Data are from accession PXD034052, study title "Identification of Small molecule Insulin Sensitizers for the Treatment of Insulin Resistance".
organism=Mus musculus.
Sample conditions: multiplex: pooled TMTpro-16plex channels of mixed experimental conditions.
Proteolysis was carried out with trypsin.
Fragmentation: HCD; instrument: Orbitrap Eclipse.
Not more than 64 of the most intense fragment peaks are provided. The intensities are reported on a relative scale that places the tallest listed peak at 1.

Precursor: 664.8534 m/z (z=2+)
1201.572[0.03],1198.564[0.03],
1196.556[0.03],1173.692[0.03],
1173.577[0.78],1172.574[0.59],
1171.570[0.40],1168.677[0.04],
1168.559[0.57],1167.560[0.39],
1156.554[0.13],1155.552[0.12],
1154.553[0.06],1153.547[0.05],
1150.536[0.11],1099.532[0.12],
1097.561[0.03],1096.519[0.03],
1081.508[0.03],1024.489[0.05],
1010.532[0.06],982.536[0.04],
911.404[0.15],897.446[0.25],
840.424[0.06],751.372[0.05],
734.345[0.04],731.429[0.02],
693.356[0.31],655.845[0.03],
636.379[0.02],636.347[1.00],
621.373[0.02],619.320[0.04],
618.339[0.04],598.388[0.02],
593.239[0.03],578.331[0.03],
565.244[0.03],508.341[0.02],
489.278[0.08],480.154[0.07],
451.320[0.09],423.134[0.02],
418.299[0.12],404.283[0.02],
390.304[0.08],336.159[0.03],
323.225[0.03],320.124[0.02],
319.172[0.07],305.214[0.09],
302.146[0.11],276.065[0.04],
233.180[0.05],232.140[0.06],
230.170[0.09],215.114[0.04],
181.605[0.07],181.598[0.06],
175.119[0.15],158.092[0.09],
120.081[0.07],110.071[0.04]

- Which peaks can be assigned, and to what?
  - y1 +R, 175.12
- y2 +G, 232.14
- y3 +S, 319.17
- y5 +GI, 489.28
- y6 +F, 636.35
- y7 +D, 751.37
- y8 +C[Carbamidomethyl], 911.40
- b1 +[TMTpro]-L, 418.30
- b2 +C[Carbamidomethyl], 578.33
- b3 +D, 693.36
- b4 +F, 840.42
- b5 +G, 897.45
- b6 +I, 1010.53
- b7 +S, 1097.56
- y1-NH3, 158.09
- y2-NH3, 215.11
- y3-NH3, 302.15
- y6-H2O, 618.34
- y6-NH3, 619.32
- y7-NH3, 734.35
- a1, 390.30
- a6, 982.54
- parent-H2O^2, 655.85
- int(DFG), 320.12
- int(C[Carbamidomethyl]DF), 423.13
- int(C[Carbamidomethyl]DFG), 480.15
- F immonium, 120.08
- cleaved tag, 305.21

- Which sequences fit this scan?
  #1 [TMTpro]-LC[Carbamidomethyl]DFGISGR - 99%

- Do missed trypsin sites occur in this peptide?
  It has none.

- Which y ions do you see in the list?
  y1, y2, y3, y5, y6, y7 and y8.

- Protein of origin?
  Dual specificity mitogen-activated protein kinase kinase 7 (Map2k7, Q8CE90), residues 275 to 283.

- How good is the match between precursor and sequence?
  Theory gives m/z 664.8512; the error is then +3.3 ppm.